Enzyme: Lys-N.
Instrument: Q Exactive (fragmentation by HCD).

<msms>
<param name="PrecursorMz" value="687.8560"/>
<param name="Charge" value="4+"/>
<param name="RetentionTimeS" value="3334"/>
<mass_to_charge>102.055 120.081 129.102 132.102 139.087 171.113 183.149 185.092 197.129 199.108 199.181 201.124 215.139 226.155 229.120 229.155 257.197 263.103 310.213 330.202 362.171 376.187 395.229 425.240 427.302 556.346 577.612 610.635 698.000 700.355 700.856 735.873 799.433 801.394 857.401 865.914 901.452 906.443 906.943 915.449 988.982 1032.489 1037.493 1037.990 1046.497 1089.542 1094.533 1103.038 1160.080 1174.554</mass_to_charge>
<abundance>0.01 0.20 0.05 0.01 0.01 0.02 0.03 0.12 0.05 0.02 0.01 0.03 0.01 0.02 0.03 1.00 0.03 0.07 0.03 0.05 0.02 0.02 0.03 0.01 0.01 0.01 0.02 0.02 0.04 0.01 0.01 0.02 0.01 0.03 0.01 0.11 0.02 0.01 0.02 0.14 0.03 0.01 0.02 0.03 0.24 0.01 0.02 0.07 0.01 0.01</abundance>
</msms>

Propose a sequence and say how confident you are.
KKGIENETC(cam)GGPKAMEVFDLLTTPI (0.99)

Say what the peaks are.
E immonium = 102.055 | F immonium = 120.081 | b2 2+ = 129.102 | y1 = 132.102 | internal GI = 171.113 | internal LT-H2O = 197.129 | internal TP = 199.108 | internal EV-CO = 201.124 | internal LT = 215.139 | internal PK = 226.155 | internal EV = 229.120 | y2 = 229.155 | b2 = 257.197 | internal FD = 263.103 | y3 = 330.202 | internal VFD = 362.171 | internal EVF = 376.187 | b4 = 427.302 | b5 = 556.346 | b16 3+ = 577.612 | b17 3+ = 610.635 | b19 3+ = 698.000 | b13 2+ = 700.355 | b13 2+ M+1 = 700.856 | b14 2+ = 735.873 | b7 = 799.433 | b15 2+ = 801.394 | b16-NH3 2+ = 857.401 | b16 2+ = 865.914 | b17-H2O 2+ = 906.443 | b17-NH3 2+ = 906.943 | b17 2+ = 915.449 | b18 2+ = 988.982 | b19-H2O 2+ = 1037.493 | b19-NH3 2+ = 1037.990 | b19 2+ = 1046.497 | b20-NH3 2+ = 1094.533 | b20 2+ = 1103.038 | b11 = 1174.554